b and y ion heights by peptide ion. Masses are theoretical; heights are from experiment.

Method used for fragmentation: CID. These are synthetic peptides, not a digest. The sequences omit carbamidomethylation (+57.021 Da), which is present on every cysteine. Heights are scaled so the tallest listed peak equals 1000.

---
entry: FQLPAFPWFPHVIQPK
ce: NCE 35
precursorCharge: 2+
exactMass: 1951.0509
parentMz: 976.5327
mz_array: [276.134,372.224,389.218,485.308,486.271,557.308,576.322,624.848,698.382,704.377,782.427,801.429,818.488,838.969,854.954,903.480,965.557,987.509,1134.577,1151.636,1231.630,1248.689,1368.689,1395.757,1466.794,1467.757,1563.847,1580.841,1676.931,1708.900]
intensity_array: [10,20,50,20,10,40,30,90,90,300,990,20,250,420,30,20,60,20,100,40,10,1000,10,90,30,60,210,50,10,80]
annotation: ["b2","y3","b3","y4","b4","b5","y9^2+","y10^2+","y11^2+","b6","y13^2+","b7","y7","y14^2+","b14^2+","b15^2+","y8","b8","b9","y9","b10","y10","b11","y11","y12","b12","y13","b13","y14","b14"]

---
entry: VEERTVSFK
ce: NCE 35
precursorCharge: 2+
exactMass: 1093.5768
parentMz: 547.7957
mz_array: [229.118,294.181,358.161,369.219,381.213,433.740,474.743,480.282,498.261,514.262,581.329,615.310,714.378,737.430,801.410,866.473,948.479,995.516]
intensity_array: [40,90,20,70,110,1000,20,20,100,40,40,30,160,50,160,80,310,20]
annotation: ["b2","y2","b3","y6^2+","y3","y7^2+","b8^2+","y4","y8^2+","b4","y5","b5","b6","y6","b7","y7","b8","y8"]

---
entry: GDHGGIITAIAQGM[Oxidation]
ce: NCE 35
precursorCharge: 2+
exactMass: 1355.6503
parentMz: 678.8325
mz_array: [223.075,310.115,351.133,367.136,422.170,468.251,503.769,535.254,537.242,567.799,592.808,596.309,606.292,650.326,707.339,751.373,820.423,822.410,933.507,935.495,990.529,1006.532,1047.550,1134.590,1191.612]
intensity_array: [140,20,120,20,510,40,40,200,140,50,50,80,160,530,230,130,110,240,20,1000,20,370,20,380,100]
annotation: ["y2","b3","y3","b4","y4","b10^2+","b11^2+","y5","b6","b12^2+","y12^2+","b13^2+","y6","b7","y7","b8","y8","b9","y9","b10","y10","b11","y11","b12","b13"]

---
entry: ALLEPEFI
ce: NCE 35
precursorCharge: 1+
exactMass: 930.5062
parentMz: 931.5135
mz_array: [279.170,408.213,427.255,505.266,634.308,653.350,747.392,800.419]
intensity_array: [30,10,60,1000,50,80,70,410]
annotation: ["y2","y3","b4","y4","y5","b6","y6","b7"]

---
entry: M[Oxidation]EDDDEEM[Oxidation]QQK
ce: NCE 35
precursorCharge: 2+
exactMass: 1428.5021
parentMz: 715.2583
mz_array: [275.171,277.085,392.112,403.230,462.192,507.139,550.265,577.219,622.166,641.741,679.308,751.209,808.351,880.251,923.378,1027.287,1038.404,1153.431,1155.345,1282.474,1283.404]
intensity_array: [146,195,171,122,49,390,634,49,488,98,1000,366,415,293,585,195,561,1000,171,49,390]
annotation: ["y2","b2","b3","y3","y7^2+","b4","y4","y9^2+","b5","y10^2+","y5","b6","y6","b7","y7","b8","y8","y9","b9","y10","b10"]